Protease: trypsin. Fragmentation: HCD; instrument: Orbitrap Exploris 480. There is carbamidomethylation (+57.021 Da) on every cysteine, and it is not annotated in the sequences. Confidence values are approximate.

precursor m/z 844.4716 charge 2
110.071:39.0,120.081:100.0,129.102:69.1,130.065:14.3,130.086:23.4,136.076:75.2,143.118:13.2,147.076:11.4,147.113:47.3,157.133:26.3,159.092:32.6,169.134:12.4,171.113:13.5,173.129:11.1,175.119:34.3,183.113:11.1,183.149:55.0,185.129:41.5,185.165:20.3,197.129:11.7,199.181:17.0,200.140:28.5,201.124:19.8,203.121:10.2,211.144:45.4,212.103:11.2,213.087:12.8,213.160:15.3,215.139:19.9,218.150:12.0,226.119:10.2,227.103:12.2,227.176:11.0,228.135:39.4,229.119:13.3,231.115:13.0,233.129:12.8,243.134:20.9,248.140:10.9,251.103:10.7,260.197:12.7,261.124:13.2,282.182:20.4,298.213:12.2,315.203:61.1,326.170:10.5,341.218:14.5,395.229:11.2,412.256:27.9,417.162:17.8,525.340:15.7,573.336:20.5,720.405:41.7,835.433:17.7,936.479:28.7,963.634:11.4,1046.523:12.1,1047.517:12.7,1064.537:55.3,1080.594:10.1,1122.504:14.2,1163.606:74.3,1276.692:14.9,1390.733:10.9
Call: ALLNIVQTDFPITSR, near certain
Modified residues: none | Calculated monoisotopic mass: 1686.9305 Da
Explained peaks: 120.081 is imm. F, 157.133 is a2, 175.119 is y1, 185.129 is b2, 298.213 is b3, 341.218 is int. LLN, 395.229 is b4-NH3, 412.256 is b4, 525.340 is b5, 573.336 is y5, 720.405 is y6, 835.433 is y7, 936.479 is y8, 1046.523 is y9-H2O, 1047.517 is y9-NH3, 1064.537 is y9, 1163.606 is y10, 1276.692 is y11, 1390.733 is y12